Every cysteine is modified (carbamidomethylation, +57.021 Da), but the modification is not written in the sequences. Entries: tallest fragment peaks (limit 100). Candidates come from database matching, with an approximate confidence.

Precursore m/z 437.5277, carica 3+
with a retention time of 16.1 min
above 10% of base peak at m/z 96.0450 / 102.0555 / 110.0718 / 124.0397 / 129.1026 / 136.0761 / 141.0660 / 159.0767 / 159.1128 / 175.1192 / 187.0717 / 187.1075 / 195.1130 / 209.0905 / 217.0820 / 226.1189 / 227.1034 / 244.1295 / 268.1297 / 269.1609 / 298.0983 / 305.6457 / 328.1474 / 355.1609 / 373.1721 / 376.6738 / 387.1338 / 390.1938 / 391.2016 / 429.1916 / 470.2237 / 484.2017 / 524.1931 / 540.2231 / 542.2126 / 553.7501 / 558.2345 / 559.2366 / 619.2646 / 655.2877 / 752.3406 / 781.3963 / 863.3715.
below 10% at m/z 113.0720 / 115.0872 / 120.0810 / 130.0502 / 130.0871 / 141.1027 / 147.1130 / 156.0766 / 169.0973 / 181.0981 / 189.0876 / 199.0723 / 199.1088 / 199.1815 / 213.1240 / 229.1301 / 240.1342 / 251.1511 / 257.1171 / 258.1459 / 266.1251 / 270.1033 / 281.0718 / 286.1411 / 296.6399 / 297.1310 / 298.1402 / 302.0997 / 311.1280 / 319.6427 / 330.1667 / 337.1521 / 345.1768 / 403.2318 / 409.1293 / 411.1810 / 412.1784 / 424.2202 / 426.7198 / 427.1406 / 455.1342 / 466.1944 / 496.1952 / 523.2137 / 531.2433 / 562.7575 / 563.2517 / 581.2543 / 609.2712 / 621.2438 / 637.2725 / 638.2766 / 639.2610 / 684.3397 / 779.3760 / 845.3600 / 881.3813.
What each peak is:
102.0555,imm E
110.0718,imm H
159.0767,a2
187.0717,b2
195.1130,int. PP
199.1088,int. EP-CO
209.0905,int. EP-H2O
227.1034,int. EP
240.1342,int. KE-H2O
244.1295,int. DK
251.1511,y2-H2O
258.1459,int. KE
269.1609,y2
270.1033,int. CH-CO
298.0983,int. CH
302.0997,b3
319.6427,b6-H2O++
328.1474,y5++
355.1609,int. EDK-H2O
373.1721,int. EDK
376.6738,y6++
387.1338,int. PEC
409.1293,int. ECH-H2O
411.1810,y3-H2O
412.1784,b4-H2O
427.1406,int. ECH
429.1916,y3
470.2237,int. DKEP
524.1931,int. PECH
531.2433,a5
540.2231,y4-H2O
542.2126,b5-NH3
553.7501,y9-H2O++
558.2345,y4
559.2366,b5
562.7575,y9++
563.2517,y9++ 13C
621.2438,int. PPECH
637.2725,y5-H2O
638.2766,b6-H2O
639.2610,b6-NH3
655.2877,y5
752.3406,y6
863.3715,y7-H2O
881.3813,y7
Candidate: GEDKEPPECHL (almost certain, 99%)
Monoisotopic mass: 1309.5609 Da
Error: +0.3 ppm
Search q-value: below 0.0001
Precursor neutral mass: 1309.561 Da
Order taken from the database: G1-E2, H10-L11

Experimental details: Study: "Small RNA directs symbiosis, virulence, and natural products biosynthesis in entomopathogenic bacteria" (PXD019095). Sampled organism(s): Photorhabdus laumondii. Cell pellets lysed in deoxycholate buffer, reduced with TCEP, alkylated with chloroacetamide, trypsin digested, desalted on C18 spin columns; nanoLC C18 30 min gradient on Q Exactive Plus, label-free quantification. Digestion enzyme: trypsin.